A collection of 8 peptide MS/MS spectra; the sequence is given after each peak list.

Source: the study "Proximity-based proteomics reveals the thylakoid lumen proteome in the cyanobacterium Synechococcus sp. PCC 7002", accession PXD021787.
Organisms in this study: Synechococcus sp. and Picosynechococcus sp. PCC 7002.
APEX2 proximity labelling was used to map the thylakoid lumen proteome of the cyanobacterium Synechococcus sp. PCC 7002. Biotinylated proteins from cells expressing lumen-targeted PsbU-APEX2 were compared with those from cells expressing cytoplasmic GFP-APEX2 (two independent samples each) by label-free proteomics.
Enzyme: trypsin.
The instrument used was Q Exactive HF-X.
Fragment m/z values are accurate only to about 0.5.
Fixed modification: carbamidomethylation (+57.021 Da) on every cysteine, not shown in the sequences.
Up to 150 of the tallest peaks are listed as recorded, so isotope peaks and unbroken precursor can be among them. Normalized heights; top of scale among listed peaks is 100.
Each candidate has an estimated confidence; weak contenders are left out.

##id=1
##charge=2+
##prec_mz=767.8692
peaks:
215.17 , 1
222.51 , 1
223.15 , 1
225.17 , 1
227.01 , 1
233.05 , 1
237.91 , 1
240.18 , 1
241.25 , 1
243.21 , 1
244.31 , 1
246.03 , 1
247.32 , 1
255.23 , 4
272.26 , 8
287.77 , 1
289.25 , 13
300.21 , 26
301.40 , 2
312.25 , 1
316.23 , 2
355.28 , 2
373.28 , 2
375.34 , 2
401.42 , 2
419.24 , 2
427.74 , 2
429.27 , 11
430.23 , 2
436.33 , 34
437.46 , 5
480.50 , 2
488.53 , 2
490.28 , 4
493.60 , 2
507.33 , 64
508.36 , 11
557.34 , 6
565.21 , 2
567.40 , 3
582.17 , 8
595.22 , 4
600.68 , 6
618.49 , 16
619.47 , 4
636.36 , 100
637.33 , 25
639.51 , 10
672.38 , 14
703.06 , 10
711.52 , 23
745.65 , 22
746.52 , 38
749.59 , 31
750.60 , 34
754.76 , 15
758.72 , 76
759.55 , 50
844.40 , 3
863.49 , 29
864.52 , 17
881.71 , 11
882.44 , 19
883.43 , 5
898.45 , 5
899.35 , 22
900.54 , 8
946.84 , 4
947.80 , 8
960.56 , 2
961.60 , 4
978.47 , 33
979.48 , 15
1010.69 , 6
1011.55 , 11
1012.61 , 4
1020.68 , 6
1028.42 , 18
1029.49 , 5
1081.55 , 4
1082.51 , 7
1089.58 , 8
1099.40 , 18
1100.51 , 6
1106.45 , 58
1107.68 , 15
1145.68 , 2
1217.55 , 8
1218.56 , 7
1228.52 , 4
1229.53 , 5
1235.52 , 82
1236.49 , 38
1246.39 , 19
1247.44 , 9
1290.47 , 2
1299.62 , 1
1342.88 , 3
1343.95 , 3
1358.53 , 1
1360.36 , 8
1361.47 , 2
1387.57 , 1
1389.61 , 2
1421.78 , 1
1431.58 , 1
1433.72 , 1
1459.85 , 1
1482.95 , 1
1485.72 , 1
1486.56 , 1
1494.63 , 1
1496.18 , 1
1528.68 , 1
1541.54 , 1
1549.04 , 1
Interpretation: LWEQDNIEAFNR (prob. 0.99)
Fragment ions:
272.26: a2
289.25: y2
300.21: b2
401.42: a3
419.24: y3-NH3
429.27: b3
430.23: b3 isotope
436.33: y3
437.46: y3 isotope
490.28: y4-NH3
507.33: y4
508.36: y4 isotope
557.34: b4
618.49: y10 2+
636.36: y5
637.33: y5 isotope
672.38: b5
711.52: y11 2+
749.59: y6
758.72: parent-H2O 2+
863.49: y7
864.52: y7 isotope
882.44: b7-NH3
883.43: b7-NH3 isotope
899.35: b7
900.54: b7 isotope
960.56: y8-H2O
978.47: y8
979.48: y8 isotope
1011.55: b8-NH3
1012.61: b8-NH3 isotope
1028.42: b8
1029.49: b8 isotope
1081.55: b9-H2O
1082.51: b9-NH3
1089.58: y9-NH3
1099.40: b9
1100.51: b9 isotope
1106.45: y9
1217.55: y10-H2O
1228.52: b10-H2O
1229.53: b10-NH3
1235.52: y10
1236.49: y10 isotope
1246.39: b10
1247.44: b10 isotope

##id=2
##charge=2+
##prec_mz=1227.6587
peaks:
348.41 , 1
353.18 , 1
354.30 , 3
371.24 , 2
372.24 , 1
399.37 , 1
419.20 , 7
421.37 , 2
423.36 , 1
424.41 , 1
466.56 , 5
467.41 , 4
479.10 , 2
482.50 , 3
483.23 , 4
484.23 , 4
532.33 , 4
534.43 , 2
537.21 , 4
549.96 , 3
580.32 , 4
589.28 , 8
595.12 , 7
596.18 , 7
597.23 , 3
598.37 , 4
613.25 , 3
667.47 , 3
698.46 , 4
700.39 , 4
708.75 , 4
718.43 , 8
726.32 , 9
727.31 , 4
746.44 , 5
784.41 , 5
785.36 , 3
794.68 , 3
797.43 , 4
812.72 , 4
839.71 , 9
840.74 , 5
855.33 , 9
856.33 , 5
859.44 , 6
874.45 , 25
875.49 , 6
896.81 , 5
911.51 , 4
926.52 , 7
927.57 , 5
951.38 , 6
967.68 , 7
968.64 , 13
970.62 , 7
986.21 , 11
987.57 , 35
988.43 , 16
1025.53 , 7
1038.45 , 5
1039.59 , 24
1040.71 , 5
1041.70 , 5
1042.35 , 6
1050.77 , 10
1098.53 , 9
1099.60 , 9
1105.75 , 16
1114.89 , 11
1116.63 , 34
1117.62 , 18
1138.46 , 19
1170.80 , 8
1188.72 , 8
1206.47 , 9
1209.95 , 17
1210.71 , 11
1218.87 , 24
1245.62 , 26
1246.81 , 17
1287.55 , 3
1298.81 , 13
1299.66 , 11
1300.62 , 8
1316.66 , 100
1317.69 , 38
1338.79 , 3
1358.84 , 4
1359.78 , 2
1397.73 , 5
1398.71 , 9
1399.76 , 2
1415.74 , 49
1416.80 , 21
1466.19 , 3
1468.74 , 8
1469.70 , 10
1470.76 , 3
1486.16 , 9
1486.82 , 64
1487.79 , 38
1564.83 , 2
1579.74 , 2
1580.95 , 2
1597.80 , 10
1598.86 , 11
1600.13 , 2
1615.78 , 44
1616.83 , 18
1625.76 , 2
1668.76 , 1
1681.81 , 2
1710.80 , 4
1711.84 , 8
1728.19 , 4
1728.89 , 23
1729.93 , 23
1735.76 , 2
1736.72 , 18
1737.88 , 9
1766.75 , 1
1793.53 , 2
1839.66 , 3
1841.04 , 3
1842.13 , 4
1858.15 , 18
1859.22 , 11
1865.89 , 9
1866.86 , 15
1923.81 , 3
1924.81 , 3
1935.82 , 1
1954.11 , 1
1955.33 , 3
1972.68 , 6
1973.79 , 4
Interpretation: LLQELELEAVAEELREGIANSK (prob. 0.99)
Fragment ions:
419.20: y4
484.23: b4
532.33: y5
580.32: b5-NH3
589.28: y6
698.46: a6
700.39: y7-H2O
718.43: y7
726.32: b6
727.31: b6 isotope
874.45: y8
875.49: y8 isotope
968.64: b8
970.62: y9-NH3
986.21: y18 2+
987.57: y9
988.43: y9 isotope
1039.59: b9
1040.71: b9 isotope
1050.77: y19 2+
1098.53: y10-H2O
1105.75: y20-H2O 2+
1114.89: y20 2+
1116.63: y10
1117.62: y10 isotope
1218.87: parent-H2O 2+
1245.62: y11
1246.81: y11 isotope
1316.66: y12
1317.69: y12 isotope
1338.79: b12
1397.73: y13-H2O
1398.71: y13-NH3
1399.76: y13-NH3 isotope
1415.74: y13
1416.80: y13 isotope
1468.74: y14-H2O
1469.70: y14-NH3
1470.76: y14-NH3 isotope
1486.82: y14
1487.79: y14 isotope
1597.80: y15-H2O
1598.86: y15-NH3
1615.78: y15
1616.83: y15 isotope
1710.80: y16-H2O
1711.84: y16-NH3
1728.89: y16
1729.93: y16 isotope
1865.89: b16

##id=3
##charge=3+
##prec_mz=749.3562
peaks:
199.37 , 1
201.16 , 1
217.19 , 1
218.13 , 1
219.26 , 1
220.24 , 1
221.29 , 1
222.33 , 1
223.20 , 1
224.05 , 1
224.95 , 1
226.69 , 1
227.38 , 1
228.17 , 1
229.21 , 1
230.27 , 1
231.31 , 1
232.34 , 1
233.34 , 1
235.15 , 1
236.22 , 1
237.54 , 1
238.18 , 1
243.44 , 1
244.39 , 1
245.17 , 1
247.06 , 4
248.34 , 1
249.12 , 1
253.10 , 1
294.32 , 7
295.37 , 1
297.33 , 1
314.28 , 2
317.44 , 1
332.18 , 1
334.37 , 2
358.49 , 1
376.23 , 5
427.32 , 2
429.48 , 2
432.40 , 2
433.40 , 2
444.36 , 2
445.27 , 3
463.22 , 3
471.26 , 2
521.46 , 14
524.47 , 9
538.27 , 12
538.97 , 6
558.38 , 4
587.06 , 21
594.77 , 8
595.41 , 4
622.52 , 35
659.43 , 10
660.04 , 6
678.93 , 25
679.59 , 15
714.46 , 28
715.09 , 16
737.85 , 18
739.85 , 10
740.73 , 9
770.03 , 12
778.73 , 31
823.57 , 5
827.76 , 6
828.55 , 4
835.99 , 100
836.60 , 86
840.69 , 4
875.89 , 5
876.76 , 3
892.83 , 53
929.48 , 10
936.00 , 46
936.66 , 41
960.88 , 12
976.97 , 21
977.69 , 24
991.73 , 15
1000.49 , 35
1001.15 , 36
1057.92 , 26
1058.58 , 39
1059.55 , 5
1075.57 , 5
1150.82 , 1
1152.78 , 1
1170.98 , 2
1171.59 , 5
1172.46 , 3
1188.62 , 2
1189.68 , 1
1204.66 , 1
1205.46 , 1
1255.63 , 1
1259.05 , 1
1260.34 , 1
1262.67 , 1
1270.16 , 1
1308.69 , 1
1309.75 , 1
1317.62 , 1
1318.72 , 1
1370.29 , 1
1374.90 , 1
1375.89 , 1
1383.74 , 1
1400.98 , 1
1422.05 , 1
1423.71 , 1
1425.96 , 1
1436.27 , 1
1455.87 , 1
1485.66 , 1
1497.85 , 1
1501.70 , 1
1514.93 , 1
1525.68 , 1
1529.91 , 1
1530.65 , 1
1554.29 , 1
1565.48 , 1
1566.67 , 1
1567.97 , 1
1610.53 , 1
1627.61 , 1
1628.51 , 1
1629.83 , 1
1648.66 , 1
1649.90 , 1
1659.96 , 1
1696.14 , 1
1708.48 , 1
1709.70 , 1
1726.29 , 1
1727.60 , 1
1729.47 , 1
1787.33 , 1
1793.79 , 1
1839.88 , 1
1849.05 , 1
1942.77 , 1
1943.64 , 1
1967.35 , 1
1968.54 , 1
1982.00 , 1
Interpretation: MDESIDQALAMPVEEQQRR (prob. 0.99)
Fragment ions:
247.06: b2
294.32: y4 2+
376.23: b3
445.27: b4-H2O
463.22: b4
521.46: y8 2+
558.38: b5-H2O
587.06: y9 2+
595.41: y15 3+
622.52: y10 2+
678.93: y11 2+
714.46: y12 2+
778.73: y13 2+
835.99: y14 2+
892.83: y15 2+
936.00: y16 2+
991.73: y17-H2O 2+
1000.49: y17 2+
1057.92: y18 2+

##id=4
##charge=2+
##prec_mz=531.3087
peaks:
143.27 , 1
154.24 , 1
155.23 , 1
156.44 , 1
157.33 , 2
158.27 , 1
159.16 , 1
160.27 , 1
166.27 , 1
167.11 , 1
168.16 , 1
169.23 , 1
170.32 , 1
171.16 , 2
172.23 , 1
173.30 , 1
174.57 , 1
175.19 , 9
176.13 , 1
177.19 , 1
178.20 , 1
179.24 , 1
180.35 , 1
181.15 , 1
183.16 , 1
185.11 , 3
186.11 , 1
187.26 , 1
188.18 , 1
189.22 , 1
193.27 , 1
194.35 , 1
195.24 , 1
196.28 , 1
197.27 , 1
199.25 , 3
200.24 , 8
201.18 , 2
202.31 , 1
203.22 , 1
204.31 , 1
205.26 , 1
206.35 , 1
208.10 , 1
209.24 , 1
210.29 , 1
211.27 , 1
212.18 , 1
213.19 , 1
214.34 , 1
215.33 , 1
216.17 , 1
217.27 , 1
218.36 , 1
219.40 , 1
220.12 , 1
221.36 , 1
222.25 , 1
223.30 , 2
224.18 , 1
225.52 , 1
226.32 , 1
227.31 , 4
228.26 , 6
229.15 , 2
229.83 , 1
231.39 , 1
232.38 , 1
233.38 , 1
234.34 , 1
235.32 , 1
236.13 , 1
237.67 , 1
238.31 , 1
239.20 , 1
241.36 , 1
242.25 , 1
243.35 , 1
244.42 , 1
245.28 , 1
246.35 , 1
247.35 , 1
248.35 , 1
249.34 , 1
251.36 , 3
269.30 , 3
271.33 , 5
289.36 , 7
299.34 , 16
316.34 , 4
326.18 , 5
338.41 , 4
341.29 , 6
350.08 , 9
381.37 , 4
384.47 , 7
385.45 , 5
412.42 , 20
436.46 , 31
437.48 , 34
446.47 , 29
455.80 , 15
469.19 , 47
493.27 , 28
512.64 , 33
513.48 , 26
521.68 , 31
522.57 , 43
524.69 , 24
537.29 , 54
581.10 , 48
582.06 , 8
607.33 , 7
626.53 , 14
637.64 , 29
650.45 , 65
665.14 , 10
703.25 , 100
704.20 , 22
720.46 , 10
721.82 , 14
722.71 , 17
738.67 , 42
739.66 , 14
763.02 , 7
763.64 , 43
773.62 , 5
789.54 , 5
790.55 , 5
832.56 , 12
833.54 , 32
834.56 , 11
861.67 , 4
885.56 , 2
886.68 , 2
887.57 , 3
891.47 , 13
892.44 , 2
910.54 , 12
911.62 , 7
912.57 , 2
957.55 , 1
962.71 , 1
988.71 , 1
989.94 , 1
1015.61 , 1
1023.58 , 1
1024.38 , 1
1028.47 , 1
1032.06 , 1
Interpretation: VAQIITFNR (prob. 0.99)
Fragment ions:
175.19: y1
269.30: y4 2+
289.36: y2
299.34: b3
384.47: a4
412.42: b4
436.46: y3
446.47: y7 2+
522.57: parent-H2O 2+
537.29: y4
626.53: b6
650.45: y5
763.64: y6
773.62: b7
887.57: b8

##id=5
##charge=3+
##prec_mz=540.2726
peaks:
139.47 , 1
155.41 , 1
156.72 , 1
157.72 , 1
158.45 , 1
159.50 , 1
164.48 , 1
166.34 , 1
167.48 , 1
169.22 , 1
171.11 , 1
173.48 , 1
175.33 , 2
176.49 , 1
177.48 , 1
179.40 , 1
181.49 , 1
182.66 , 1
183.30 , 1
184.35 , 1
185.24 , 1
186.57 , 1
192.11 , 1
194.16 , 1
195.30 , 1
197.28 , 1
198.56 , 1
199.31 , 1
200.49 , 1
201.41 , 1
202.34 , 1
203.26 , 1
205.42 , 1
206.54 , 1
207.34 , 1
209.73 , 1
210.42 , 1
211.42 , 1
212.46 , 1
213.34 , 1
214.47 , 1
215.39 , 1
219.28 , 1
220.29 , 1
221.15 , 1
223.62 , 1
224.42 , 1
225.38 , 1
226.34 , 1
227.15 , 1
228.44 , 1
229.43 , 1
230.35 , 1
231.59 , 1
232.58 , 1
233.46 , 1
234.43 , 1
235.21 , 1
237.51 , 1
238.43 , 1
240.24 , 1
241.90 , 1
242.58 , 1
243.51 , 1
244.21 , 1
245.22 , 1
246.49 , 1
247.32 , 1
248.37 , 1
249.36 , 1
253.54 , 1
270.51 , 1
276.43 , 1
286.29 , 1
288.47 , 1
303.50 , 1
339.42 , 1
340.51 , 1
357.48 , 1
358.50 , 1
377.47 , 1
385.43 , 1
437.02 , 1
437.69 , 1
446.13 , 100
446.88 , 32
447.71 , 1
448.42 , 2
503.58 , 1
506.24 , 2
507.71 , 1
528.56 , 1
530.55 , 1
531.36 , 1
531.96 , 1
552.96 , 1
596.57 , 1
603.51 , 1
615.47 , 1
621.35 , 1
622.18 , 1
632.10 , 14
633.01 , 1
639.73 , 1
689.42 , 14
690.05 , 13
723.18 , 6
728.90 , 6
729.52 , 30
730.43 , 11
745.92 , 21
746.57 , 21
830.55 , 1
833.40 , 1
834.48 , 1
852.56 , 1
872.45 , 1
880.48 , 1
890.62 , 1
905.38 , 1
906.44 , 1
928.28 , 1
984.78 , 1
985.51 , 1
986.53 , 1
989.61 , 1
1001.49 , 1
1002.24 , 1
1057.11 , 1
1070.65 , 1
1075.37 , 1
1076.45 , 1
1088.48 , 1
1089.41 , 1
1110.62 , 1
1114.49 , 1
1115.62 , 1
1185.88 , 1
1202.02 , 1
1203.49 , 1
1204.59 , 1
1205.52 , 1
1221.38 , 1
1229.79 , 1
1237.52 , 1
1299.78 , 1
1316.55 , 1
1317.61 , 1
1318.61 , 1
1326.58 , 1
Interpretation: KIDGISDLRDESDR (prob. 0.99)
Fragment ions:
446.13: y7 2+
506.24: y4
632.10: y11 2+
689.42: y12 2+
723.18: b13 2+
729.52: b7
730.43: b7 isotope
745.92: y13 2+

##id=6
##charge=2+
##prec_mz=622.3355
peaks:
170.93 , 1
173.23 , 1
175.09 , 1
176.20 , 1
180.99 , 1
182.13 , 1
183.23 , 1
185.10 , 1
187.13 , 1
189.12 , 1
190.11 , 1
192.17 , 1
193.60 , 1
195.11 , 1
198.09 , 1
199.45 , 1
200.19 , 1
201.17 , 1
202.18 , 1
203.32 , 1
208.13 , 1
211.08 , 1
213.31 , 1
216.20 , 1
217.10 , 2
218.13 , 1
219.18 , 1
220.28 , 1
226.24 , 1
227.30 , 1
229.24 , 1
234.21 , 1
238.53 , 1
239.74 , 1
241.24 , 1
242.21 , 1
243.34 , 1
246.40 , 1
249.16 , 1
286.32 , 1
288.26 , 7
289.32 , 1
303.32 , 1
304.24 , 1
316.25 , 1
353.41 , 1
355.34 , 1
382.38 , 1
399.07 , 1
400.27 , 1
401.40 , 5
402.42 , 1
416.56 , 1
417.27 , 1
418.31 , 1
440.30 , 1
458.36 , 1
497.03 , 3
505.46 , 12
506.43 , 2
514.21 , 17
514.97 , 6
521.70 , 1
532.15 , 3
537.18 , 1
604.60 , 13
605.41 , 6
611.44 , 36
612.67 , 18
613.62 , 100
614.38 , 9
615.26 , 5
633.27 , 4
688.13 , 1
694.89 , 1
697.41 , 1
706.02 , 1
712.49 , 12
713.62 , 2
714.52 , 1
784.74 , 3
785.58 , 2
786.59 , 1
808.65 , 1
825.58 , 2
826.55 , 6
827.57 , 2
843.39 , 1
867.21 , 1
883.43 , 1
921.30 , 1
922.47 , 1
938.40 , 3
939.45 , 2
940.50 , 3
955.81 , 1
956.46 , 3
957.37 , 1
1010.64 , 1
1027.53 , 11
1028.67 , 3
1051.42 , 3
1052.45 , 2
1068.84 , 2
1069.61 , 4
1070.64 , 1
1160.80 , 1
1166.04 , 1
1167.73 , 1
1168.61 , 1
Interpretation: SESNNTPLLLR (prob. 0.99)
Fragment ions:
288.26: y2
401.40: y3
402.42: y3 isotope
505.46: y9-H2O 2+
514.21: b5-H2O
532.15: b5
611.44: y5
613.62: parent-H2O 2+
633.27: b6
712.49: y6
713.62: y6 isotope
826.55: y7
827.57: y7 isotope
938.40: b9-H2O
940.50: y8
956.46: b9
957.37: b9 isotope
1027.53: y9
1028.67: y9 isotope
1051.42: b10-H2O
1052.45: b10-H2O isotope
1069.61: b10
1070.64: b10 isotope

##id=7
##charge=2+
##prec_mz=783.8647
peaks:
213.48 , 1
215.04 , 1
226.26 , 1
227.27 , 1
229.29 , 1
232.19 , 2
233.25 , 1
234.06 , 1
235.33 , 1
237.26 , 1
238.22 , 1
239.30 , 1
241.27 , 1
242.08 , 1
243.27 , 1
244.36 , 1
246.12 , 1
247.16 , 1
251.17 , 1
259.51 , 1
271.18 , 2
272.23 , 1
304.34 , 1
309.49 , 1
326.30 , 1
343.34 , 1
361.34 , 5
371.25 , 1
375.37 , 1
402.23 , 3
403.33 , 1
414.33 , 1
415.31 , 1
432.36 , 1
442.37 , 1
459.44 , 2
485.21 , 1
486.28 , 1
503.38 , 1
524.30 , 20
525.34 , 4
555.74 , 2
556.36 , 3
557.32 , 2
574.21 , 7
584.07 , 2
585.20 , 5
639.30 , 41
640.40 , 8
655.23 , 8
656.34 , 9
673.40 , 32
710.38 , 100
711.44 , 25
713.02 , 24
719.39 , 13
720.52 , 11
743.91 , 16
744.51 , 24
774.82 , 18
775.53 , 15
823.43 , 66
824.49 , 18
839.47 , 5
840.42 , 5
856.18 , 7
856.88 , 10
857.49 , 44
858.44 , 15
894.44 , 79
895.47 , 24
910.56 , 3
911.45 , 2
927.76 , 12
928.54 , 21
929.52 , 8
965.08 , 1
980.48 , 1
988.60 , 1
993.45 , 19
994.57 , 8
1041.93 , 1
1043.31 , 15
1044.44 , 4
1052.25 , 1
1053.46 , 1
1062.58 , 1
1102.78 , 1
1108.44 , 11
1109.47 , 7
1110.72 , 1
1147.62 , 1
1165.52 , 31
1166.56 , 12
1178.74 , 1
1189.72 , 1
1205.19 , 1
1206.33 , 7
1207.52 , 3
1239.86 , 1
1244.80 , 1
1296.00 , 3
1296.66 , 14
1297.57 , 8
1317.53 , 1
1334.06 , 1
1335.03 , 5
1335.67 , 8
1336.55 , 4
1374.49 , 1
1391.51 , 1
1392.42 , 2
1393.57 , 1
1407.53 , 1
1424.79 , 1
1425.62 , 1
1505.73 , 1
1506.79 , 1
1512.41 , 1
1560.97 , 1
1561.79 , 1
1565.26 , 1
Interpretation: AAQMGDVAIADYEGR (prob. 0.99)
Fragment ions:
232.19: y2
271.18: b3
361.34: y3
402.23: b4
403.33: b4 isotope
459.44: b5
524.30: y4
525.34: y4 isotope
556.36: b6-H2O
574.21: b6
639.30: y5
640.40: y5 isotope
655.23: b7-H2O
656.34: b7-NH3
673.40: b7
710.38: y6
711.44: y6 isotope
713.02: y13 2+
744.51: b8
774.82: parent-H2O 2+
823.43: y7
824.49: y7 isotope
839.47: b9-H2O
857.49: b9
858.44: b9 isotope
894.44: y8
895.47: y8 isotope
910.56: b10-H2O
928.54: b10
929.52: b10 isotope
993.45: y9
994.57: y9 isotope
1043.31: b11
1044.44: b11 isotope
1108.44: y10
1109.47: y10 isotope
1165.52: y11
1166.56: y11 isotope
1206.33: b12
1207.52: b12 isotope
1296.66: y12
1297.57: y12 isotope
1335.67: b13
1336.55: b13 isotope
1392.42: b14
1393.57: b14 isotope

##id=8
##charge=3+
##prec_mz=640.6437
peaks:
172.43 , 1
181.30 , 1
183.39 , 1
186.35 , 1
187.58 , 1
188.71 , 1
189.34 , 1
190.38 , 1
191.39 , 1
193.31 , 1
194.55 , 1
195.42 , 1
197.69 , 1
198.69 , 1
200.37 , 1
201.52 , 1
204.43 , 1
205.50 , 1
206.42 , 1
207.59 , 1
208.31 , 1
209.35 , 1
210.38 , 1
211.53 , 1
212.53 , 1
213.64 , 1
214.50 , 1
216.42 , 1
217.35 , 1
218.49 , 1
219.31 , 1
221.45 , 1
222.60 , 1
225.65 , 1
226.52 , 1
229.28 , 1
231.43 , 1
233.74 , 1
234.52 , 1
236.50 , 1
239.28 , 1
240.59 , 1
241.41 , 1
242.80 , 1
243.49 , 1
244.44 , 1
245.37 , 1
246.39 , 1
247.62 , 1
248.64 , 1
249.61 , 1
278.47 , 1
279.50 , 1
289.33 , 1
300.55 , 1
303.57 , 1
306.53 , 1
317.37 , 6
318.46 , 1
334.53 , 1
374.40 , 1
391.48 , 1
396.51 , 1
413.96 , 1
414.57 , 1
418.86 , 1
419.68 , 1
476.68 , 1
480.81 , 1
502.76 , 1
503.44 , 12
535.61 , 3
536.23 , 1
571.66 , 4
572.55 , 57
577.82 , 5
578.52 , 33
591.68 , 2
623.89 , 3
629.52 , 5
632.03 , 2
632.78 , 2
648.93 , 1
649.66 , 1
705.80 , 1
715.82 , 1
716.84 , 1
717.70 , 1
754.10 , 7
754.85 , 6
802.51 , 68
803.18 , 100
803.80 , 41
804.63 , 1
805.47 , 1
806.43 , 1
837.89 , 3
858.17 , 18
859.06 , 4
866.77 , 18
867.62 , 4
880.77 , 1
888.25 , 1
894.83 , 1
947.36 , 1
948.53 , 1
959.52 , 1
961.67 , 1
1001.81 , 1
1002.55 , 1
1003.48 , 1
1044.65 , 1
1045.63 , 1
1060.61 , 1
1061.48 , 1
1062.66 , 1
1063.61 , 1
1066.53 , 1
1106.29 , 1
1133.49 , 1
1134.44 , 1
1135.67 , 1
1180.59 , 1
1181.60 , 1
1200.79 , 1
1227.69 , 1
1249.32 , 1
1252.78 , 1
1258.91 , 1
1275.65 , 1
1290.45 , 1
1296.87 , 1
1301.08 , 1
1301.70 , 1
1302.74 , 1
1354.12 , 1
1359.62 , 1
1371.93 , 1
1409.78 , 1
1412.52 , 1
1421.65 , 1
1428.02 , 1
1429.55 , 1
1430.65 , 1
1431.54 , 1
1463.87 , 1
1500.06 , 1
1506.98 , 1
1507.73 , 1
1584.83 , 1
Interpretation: GMQPPIDETFTAEAEKR (prob. 0.99)
Fragment ions:
317.37: b3
503.44: y4
535.61: y14 3+
754.10: y13 2+
802.51: y14 2+
866.77: y15 2+